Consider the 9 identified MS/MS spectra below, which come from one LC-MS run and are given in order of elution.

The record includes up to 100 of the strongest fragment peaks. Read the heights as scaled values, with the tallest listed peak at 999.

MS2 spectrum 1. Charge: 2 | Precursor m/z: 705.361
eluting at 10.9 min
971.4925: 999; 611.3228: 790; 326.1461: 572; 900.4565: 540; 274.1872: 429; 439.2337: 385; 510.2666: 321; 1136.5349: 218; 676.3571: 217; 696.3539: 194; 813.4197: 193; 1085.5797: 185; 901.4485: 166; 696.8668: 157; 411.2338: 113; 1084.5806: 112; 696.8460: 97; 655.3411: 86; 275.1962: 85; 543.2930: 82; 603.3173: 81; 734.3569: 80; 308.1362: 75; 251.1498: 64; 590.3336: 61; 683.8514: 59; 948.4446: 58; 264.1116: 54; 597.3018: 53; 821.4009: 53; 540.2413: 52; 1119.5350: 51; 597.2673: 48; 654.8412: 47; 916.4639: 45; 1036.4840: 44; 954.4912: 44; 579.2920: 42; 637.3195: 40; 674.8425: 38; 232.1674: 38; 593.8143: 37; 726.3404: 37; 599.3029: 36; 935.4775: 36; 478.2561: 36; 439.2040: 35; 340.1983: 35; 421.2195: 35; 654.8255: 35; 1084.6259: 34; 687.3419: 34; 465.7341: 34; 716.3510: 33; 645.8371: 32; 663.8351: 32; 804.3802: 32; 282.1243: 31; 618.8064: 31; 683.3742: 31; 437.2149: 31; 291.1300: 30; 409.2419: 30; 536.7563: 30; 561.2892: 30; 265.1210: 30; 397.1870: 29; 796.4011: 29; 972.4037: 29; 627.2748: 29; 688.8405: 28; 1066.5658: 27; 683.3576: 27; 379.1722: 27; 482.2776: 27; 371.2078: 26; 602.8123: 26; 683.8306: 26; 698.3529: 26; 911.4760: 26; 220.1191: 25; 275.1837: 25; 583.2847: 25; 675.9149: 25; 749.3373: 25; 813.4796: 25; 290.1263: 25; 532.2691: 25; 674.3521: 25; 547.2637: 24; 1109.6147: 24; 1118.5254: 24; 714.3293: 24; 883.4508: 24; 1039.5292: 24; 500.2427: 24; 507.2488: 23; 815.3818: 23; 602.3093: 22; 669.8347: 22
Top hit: STHIASHSLSDVR
Conf.: 99%
Modified residues: none
Monoisotopic mass: 1408.7059 Da
Intensity explained: 66%
Peak identities:
y9+ 971.4925
y11++ 611.3228
b3+ 326.1461
y8+ 900.4565
y2+ 274.1872
b4+ 439.2337
b5+ 510.2666
b11+ 1136.5349
y6+ 676.3571
parent-H2O++ 696.3539
y7+ 813.4197
a4+ 411.2338
y10+ 1084.5806
parent-NH3++ 696.8460
b7+ 734.3569
b3-H2O+ 308.1362
int. HI 251.1498
b6+ 597.3018
b8+ 821.4009
b9-H2O+ 916.4639
b6-H2O+ 579.2920
b4-H2O+ 421.2195
b7-H2O+ 716.3510
y7-NH3+ 796.4011
y10-H2O+ 1066.5658
y3-H2O+ 371.2078
y11-NH3++ 602.8123
b11-H2O+ 1118.5254
y11-H2O++ 602.3093

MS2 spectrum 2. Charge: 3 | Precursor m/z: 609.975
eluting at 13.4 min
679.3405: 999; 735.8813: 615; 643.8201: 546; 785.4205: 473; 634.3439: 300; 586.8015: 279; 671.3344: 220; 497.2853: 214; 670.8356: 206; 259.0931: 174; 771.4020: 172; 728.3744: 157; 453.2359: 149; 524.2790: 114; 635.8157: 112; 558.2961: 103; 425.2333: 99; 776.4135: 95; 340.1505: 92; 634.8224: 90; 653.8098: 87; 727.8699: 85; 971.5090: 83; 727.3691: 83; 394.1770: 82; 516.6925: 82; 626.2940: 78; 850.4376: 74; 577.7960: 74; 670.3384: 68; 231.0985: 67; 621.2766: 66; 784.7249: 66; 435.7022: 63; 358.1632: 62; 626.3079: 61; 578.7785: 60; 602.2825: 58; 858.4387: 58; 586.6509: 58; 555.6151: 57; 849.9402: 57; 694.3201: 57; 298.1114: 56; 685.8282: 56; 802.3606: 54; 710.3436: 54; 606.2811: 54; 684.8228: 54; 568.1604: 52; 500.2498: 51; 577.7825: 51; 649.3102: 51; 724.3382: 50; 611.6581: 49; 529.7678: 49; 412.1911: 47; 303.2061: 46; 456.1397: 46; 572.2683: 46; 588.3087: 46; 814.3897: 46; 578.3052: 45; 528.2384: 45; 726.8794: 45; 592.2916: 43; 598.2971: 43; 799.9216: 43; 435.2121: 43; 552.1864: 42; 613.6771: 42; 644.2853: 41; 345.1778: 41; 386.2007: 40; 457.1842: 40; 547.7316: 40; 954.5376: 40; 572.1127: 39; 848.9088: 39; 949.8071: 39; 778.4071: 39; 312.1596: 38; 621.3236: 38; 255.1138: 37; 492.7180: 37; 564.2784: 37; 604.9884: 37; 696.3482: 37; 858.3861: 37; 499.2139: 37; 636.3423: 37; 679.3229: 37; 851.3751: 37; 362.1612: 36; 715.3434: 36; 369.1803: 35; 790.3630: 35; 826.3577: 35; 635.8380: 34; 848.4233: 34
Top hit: EEVLANGGSLSHHHGVGK
Conf.: 99%
Modified residues: none
Monoisotopic mass: 1826.9024 Da
Intensity explained: 63%
Peak identities:
y14++ 679.3405
y15++ 735.8813
y13++ 643.8201
y16++ 785.4205
y6+ 634.3439
y12++ 586.8015
y14-NH3++ isotope 671.3344
y5+ 497.2853
y14-NH3++ 670.8356
b2+ 259.0931
y7+ 771.4020
b4-H2O+ 453.2359
b5-H2O+ 524.2790
y11++ 558.2961
y16-H2O++ 776.4135
b3-H2O+ 340.1505
y13-H2O++ 634.8224
y15-NH3++ isotope 727.8699
y9+ 971.5090
y15-NH3++ 727.3691
y17++ isotope 850.4376
y12-H2O++ 577.7960
y14-H2O++ 670.3384
a2+ 231.0985
b3+ 358.1632
y8+ 858.4387
y17++ 849.9402
y10++ 529.7678
y3+ 303.2061
y15-H2O++ 726.8794
int. GSLS 345.1778
y7++ 386.2007
int. SHHH 499.2139
int. SHH 362.1612

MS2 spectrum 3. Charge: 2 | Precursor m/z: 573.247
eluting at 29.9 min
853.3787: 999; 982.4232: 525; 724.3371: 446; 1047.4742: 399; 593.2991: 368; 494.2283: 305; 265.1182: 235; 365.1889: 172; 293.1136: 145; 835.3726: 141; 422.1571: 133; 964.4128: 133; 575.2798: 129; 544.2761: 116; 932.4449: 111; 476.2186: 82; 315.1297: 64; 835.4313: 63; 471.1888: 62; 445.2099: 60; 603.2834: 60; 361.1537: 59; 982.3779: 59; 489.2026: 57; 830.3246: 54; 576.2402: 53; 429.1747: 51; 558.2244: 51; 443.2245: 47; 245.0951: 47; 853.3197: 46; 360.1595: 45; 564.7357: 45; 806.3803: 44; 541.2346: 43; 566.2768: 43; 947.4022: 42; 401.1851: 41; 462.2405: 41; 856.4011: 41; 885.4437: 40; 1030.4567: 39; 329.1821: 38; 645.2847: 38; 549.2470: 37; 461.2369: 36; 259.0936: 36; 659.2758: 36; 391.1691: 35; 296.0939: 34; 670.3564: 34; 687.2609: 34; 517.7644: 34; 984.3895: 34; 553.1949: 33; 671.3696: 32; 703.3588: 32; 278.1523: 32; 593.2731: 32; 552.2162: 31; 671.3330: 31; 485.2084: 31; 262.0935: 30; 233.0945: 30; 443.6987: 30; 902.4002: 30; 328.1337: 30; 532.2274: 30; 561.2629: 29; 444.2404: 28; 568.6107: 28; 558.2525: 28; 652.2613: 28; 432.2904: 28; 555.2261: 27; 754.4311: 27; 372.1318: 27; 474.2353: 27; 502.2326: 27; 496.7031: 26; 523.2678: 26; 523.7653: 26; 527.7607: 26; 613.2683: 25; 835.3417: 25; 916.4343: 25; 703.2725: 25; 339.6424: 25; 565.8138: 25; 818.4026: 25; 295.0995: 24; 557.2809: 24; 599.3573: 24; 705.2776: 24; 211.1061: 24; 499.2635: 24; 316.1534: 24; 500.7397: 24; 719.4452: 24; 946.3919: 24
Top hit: YEEMVESMK
Conf.: 99%
Modified residues: none
Monoisotopic mass: 1144.4780 Da
Intensity explained: 55%
Peak identities:
y7+ 853.3787
y8+ 982.4232
y6+ 724.3371
y5+ 593.2991
y4+ 494.2283
a2+ 265.1182
y3+ 365.1889
b2+ 293.1136
y7-H2O+ 835.3726
b3+ 422.1571
y8-H2O+ 964.4128
y5-H2O+ 575.2798
y4-H2O+ 476.2186
int. EEMV 489.2026
int. EMV 360.1595
parent-NH3++ 564.7357
int. EE 259.0936
b4+ 553.1949
y2+ 278.1523
b5+ 652.2613
int. VES 316.1534

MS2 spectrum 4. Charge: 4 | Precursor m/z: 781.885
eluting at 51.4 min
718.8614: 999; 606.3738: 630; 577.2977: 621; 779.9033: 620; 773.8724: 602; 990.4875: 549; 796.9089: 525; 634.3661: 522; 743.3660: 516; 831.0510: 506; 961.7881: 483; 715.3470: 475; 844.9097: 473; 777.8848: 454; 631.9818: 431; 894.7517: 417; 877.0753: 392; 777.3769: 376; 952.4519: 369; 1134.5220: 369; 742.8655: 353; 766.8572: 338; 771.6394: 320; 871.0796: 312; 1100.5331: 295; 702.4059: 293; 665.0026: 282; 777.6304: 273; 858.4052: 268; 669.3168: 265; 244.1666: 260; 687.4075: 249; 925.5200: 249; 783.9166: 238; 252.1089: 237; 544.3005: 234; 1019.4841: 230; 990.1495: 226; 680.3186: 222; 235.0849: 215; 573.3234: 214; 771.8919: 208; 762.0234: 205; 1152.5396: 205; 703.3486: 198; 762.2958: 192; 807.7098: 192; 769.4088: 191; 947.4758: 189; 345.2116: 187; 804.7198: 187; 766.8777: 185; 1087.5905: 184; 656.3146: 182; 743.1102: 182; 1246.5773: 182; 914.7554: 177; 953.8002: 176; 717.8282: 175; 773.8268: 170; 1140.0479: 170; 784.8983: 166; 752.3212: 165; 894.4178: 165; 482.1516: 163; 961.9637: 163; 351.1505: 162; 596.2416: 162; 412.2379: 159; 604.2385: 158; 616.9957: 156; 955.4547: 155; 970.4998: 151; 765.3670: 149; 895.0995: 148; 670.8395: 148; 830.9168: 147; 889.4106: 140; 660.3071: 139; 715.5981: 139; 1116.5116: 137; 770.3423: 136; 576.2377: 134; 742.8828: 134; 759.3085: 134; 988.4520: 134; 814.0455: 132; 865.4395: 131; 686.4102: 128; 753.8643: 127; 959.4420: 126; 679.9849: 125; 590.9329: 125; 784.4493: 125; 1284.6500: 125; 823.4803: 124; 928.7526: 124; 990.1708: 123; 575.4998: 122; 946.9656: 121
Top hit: GVIINHPDGDDVYHGVPHDYTHLEVTPK
Conf.: 99%
Modified residues: none
Monoisotopic mass: 3123.5050 Da
Intensity explained: 46%
Peak identities:
y12++ 718.8614
a6+ 606.3738
y15+++ 577.2977
y26+++ isotope 990.4875
y14++ 796.9089
b6+ 634.3661
y26++++ 2nd isotope 743.3660
y22+++ 831.0510
b16++ 844.9097
parent-NH3++++ isotope 777.8848
b24+++ isotope 894.7517
parent-H2O++++ 777.3769
y25+++ 952.4519
y26++++ 742.8655
b14++ 766.8572
parent-NH3++++ 777.6304
y2+ 244.1666
y9++ 544.3005
b19++ 1019.4841
y26+++ 990.1495
b19+++ isotope 680.3186
y5+ 573.3234
y16++ isotope 947.4758
y3+ 345.2116
y9+ 1087.5905
y26++++ isotope 743.1102
y24+++ 914.7554
y20++ 1140.0479
b24+++ 894.4178
b18++ 961.9637
y7++ 412.2379
b11-NH3+ 1116.5116
y15++ 865.4395
y6+ 686.4102
b19+++ 679.9849
y7+ 823.4803
y16++ 946.9656

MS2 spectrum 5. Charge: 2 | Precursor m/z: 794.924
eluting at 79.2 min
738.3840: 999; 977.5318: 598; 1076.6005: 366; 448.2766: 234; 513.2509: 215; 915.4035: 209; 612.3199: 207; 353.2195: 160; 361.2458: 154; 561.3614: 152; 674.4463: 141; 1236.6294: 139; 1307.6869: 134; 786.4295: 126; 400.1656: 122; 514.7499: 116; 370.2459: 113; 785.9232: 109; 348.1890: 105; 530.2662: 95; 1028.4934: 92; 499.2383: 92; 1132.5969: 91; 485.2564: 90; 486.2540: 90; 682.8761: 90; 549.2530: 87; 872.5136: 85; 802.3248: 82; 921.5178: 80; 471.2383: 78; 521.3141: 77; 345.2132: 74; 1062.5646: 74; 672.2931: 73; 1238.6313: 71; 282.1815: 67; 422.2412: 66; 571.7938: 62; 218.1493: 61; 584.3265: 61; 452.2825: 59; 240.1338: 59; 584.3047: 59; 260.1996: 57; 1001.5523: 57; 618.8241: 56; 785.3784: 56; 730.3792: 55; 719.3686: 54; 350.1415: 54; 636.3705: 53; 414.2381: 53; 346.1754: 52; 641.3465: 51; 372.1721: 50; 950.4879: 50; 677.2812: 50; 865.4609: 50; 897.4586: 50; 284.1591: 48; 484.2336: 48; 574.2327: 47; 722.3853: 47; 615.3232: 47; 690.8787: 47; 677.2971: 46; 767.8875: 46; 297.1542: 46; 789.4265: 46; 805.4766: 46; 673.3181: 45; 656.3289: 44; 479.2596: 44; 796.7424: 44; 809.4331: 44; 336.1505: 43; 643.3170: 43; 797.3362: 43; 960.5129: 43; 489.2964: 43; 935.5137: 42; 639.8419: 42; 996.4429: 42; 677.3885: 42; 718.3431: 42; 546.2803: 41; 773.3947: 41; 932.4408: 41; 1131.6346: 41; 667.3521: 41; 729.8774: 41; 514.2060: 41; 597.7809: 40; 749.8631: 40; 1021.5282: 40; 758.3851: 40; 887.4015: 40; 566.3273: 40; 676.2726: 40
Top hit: LPAAC[Carbamidomethyl]VGDMIISTIK
Conf.: 99%
Modified residues: carbamidomethylation on C5
Monoisotopic mass: 1587.8364 Da
Intensity explained: 53%
Peak identities:
y14++ 738.3840
y9+ 977.5318
y10+ 1076.6005
y4+ 448.2766
b5+ 513.2509
b9+ 915.4035
b6+ 612.3199
b4+ 353.2195
y3+ 361.2458
y5+ 561.3614
y6+ 674.4463
y11+ 1236.6294
y12+ 1307.6869
parent-H2O++ isotope 786.4295
int. PAAC[Carbamidomethyl] 400.1656
parent-H2O++ 785.9232
b10+ 1028.4934
a5+ 485.2564
b3+ 282.1815
a6+ 584.3265
int. PAA 240.1338
y2+ 260.1996
y11++ 618.8241
y14-NH3++ isotope 730.3792
y7+ 805.4766
y9-NH3+ 960.5129
y14-NH3++ 729.8774

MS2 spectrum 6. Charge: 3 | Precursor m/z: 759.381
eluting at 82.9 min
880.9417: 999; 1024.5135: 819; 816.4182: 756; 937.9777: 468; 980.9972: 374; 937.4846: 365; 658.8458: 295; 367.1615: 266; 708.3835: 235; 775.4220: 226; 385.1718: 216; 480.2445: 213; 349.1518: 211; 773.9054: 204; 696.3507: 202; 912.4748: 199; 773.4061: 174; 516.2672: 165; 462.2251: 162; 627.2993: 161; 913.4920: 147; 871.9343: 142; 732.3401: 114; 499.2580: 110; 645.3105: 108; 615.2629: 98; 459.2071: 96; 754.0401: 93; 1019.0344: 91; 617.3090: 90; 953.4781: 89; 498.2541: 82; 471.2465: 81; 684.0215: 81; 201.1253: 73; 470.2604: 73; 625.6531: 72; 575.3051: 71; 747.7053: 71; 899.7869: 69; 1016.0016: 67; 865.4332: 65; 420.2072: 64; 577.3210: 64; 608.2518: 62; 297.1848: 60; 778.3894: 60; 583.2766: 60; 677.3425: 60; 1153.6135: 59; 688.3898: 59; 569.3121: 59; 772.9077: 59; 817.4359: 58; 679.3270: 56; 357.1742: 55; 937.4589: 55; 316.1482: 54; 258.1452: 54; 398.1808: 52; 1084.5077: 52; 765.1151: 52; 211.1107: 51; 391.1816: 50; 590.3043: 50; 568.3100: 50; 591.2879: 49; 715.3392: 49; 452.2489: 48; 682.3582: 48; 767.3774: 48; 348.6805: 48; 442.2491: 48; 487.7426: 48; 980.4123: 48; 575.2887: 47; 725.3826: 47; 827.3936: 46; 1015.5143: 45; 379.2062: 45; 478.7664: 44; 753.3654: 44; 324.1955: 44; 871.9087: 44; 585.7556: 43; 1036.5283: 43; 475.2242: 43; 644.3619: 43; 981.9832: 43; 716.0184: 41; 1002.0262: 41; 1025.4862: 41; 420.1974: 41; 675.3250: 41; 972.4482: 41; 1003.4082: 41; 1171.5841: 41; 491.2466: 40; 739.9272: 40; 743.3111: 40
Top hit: EVSSLESEVYQLHSLLADEK
Conf.: 99%
Modified residues: none
Monoisotopic mass: 2275.1220 Da
Intensity explained: 55%
Peak identities:
y15++ 880.9417
y18++ 1024.5135
y14++ 816.4182
y17++ 980.9972
y16++ 937.4846
y11++ 658.8458
y12++ 708.3835
y7+ 775.4220
b4-H2O+ 385.1718
y8+ 912.4748
b5+ 516.2672
y4+ 462.2251
b6-H2O+ 627.2993
y15-H2O++ 871.9343
b7+ 732.3401
b6+ 645.3105
int. LESE 459.2071
b5-H2O+ 498.2541
a2+ 201.1253
y5+ 575.3051
y18-NH3++ 1016.0016
y10++ 577.3210
y10+ 1153.6135
y6+ 688.3898
y13++ 772.9077
b3+ 316.1482
y2-H2O+ 258.1452
b2-H2O+ 211.1107
y3+ 391.1816
y10-H2O++ 568.3100
y18-H2O++ 1015.5143
y7-H2O++ 379.2062

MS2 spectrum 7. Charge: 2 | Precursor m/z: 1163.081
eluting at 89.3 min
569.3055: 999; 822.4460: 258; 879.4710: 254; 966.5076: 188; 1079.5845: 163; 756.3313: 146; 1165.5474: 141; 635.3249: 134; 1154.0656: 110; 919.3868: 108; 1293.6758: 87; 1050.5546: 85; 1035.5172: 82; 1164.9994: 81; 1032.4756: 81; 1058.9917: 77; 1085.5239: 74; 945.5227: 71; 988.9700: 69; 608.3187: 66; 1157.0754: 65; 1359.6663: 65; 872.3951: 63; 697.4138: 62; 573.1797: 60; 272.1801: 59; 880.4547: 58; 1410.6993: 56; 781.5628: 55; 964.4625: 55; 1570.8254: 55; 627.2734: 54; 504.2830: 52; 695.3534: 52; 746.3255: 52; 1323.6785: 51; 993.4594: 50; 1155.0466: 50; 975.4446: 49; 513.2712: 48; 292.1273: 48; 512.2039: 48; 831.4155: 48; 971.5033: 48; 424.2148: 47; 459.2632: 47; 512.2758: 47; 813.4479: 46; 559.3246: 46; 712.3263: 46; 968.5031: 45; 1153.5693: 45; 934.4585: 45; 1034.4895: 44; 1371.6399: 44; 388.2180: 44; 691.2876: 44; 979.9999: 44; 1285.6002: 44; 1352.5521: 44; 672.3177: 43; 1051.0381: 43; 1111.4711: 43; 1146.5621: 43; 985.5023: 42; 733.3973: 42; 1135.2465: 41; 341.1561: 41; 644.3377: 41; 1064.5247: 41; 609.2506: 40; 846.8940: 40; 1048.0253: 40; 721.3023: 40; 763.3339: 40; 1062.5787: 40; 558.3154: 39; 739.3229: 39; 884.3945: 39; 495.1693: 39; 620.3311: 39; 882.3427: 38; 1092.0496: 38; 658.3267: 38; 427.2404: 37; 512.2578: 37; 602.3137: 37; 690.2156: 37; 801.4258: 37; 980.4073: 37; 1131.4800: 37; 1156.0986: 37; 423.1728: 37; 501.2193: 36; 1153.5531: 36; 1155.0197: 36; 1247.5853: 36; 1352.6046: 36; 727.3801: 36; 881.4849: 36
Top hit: AGAGPWSEYLDVLSGPGVPEAPR
Conf.: 90%
Modified residues: none
Monoisotopic mass: 2324.1437 Da
Intensity explained: 36%
Peak identities:
y5+ 569.3055
y8+ 822.4460
y9+ 879.4710
y10+ 966.5076
y11+ 1079.5845
b8+ 756.3313
parent-H2O++ 1154.0656
b9+ 919.3868
y13+ 1293.6758
b10+ 1032.4756
b13+ 1359.6663

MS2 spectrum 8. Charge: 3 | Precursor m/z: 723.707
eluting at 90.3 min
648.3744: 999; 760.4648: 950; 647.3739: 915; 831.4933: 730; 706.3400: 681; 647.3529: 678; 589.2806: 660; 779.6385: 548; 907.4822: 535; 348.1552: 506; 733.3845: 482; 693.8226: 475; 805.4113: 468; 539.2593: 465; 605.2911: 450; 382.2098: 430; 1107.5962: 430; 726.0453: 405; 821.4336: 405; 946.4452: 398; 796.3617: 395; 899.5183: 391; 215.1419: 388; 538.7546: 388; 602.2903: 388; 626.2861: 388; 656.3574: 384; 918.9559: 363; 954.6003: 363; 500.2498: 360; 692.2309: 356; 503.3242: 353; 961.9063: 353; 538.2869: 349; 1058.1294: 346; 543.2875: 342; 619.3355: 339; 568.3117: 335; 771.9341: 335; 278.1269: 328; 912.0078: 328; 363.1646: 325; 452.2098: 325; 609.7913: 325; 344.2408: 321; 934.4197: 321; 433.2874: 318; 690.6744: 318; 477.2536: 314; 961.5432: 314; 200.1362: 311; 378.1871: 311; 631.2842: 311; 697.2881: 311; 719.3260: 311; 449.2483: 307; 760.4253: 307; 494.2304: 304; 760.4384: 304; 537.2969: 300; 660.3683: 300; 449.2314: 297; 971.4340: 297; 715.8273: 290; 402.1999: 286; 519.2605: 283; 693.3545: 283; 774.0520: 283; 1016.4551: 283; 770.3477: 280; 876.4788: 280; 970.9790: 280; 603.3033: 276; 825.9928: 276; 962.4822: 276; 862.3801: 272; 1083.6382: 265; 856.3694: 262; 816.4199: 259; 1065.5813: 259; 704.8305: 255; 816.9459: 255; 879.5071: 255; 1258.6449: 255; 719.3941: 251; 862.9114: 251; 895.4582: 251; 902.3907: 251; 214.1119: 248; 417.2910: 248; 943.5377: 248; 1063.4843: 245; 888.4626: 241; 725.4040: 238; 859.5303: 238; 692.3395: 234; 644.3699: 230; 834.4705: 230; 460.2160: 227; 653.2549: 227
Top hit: ELAYQISEQFEALGSSIGVK
Conf.: 90%
Modified residues: none
Monoisotopic mass: 2168.1001 Da
Intensity explained: 14%
Peak identities:
y8+ 760.4648
y7+ 647.3739
y9+ 831.4933
b7+ 805.4113
b5+ 605.2911
y11+ 1107.5962
a2+ 215.1419
y5+ 503.3242
y4-NH3++ 200.1362

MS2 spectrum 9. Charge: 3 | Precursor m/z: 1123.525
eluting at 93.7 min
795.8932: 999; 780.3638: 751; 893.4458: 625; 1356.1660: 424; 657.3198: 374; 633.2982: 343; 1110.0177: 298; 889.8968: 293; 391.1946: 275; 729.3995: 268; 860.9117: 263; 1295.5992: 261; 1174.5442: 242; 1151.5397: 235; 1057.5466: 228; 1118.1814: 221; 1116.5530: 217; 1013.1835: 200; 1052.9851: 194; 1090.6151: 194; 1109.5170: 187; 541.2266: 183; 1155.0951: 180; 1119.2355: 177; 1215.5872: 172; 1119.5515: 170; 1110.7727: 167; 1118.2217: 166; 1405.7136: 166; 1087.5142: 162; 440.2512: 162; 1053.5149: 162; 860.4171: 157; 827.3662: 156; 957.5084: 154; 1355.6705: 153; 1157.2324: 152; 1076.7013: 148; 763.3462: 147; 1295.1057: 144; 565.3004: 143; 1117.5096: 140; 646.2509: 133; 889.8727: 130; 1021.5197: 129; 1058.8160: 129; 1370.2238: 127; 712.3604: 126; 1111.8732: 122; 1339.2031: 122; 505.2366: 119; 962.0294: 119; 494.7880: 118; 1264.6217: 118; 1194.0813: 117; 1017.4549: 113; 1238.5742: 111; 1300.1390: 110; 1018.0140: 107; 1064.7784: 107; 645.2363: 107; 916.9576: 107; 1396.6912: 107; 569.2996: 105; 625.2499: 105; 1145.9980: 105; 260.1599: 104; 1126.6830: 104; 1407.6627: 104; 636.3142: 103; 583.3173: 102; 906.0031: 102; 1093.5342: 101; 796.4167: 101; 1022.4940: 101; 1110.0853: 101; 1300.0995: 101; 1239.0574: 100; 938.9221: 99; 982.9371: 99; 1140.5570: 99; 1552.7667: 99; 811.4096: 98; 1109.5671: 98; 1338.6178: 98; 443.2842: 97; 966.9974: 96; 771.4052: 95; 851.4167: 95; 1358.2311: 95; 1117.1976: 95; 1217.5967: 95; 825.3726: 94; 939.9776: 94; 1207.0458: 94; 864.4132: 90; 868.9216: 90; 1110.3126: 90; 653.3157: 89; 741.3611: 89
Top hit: KMAVDALDIEESSEMEPSAALEEIFQNSER
Conf.: 90%
Modified residues: none
Monoisotopic mass: 3367.5436 Da
Intensity explained: 41%
Peak identities:
y14++ 795.8932
y6+ 780.3638
y7+ 893.4458
y5+ 633.2982
b21++ isotope 1110.0177
b16++ 889.8968
y3+ 391.1946
b7+ 729.3995
y15++ isotope 860.9117
b24++ isotope 1295.5992
y9+ 1151.5397
b20++ 1052.9851
b21++ 1109.5170
b11+ 1215.5872
int. PSAAL 440.2512
y15++ 860.4171
b9+ 957.5084
y6-NH3+ 763.3462
b24++ 1295.1057
parent-H2O+++ 1117.5096
y4+ 505.2366
y10+ 1264.6217
b19++ 1017.4549
b23++ 1238.5742
y8+ 1022.4940
y15-H2O++ 851.4167
b15++ 825.3726

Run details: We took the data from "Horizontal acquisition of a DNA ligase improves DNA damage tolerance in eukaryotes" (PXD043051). The sample derives from Adineta vaga. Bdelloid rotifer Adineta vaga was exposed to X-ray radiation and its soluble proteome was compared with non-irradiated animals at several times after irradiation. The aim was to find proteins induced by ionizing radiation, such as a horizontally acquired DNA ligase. The sample: material: whole animal soluble protein extract. Cleaved with trypsin. The experiment used timsTOF Pro as its mass spectrometer.